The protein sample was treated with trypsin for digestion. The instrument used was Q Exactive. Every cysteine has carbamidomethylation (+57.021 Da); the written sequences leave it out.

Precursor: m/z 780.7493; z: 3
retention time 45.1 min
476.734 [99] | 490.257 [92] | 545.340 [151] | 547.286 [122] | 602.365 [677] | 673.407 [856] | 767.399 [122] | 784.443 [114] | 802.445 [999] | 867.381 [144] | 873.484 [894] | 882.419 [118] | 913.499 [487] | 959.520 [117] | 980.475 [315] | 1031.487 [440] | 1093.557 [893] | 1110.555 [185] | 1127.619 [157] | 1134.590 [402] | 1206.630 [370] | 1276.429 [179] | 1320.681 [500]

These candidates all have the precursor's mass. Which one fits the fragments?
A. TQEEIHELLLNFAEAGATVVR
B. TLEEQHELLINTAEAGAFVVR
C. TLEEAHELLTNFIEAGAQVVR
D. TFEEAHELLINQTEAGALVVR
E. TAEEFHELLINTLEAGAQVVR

Chosen: A (TQEEIHELLLNFAEAGATVVR).

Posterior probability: 99%
Identified fragments:
y8	802.445
y9	873.484
b9	1093.557
y7	673.407
y6	602.365
b11	1320.681
y11	1134.590
b10	1206.630
b8	980.475
y5	545.340
b7	867.381
b9²⁺	547.286
y8-H2O	784.443